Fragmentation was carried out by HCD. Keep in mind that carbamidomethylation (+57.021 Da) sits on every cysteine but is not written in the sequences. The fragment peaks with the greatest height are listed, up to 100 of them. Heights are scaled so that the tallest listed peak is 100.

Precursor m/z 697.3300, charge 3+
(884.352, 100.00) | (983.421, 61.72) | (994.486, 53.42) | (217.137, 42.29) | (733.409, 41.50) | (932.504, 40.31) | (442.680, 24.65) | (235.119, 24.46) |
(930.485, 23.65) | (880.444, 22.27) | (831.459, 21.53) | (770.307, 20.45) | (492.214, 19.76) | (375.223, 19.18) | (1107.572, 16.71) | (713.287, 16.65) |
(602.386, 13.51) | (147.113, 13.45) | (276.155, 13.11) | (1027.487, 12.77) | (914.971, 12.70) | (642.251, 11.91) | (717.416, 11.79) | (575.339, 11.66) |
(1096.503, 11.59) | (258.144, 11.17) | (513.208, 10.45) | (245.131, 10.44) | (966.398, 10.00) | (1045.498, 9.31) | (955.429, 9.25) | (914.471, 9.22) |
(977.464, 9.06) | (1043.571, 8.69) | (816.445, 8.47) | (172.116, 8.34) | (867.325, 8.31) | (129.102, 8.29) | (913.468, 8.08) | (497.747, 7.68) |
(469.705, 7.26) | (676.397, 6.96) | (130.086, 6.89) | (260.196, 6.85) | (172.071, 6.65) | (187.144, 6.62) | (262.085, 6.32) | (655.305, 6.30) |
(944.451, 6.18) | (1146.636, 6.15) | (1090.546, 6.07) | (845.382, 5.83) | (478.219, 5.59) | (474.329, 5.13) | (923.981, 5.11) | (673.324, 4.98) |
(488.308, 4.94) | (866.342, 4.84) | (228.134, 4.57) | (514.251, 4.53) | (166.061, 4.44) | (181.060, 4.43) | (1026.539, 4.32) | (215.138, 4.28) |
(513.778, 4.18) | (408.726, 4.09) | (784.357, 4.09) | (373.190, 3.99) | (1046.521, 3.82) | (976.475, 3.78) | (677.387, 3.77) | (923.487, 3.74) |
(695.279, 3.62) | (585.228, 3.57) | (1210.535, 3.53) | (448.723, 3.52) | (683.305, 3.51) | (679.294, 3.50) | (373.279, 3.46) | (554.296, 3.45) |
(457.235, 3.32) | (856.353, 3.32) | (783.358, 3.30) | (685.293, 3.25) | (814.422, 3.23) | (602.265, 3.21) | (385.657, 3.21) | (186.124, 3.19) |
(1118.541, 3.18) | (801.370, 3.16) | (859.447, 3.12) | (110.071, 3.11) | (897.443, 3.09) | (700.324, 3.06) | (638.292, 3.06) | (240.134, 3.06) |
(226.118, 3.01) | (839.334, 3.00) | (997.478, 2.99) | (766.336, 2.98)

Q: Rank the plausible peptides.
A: PHYDEAGNVLNM[+15.9949]GTSIVEK - secure, 98%

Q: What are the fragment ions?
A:
- 110.071: H immonium
- 129.102: y1-18
- 130.086: y1-17
- 147.113: y1
- 172.071: internal-GN
- 228.134: internal-LN
- 235.119: b2
- 258.144: y2-18
- 262.085: internal-NM[+15.9949]
- 276.155: y2
- 375.223: y3
- 385.657: b7^2+
- 442.680: b8^2+
- 488.308: y4
- 492.214: b9^2+
- 497.747: y9^2+
- 513.208: b4
- 575.339: y5
- 642.251: b5
- 679.294: b12^2+
- 685.293: a6
- 695.279: b6-18
- 713.287: b6
- 733.409: y7
- 770.307: b7
- 816.445: y8-64
- 856.353: a8
- 866.342: b8-18
- 867.325: b8-17
- 880.444: y8
- 884.352: b8
- 930.485: y9-64
- 955.429: a9
- 966.398: b9-17
- 976.475: y9-18
- 977.464: y9-17
- 983.421: b9
- 994.486: y9
- 1043.571: y10-64
- 1045.498: precursor^2+
- 1090.546: y10-17
- 1096.503: b10
- 1107.572: y10

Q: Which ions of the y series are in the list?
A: y1, y2, y3, y4, y5, y7, y8, y9 and y10.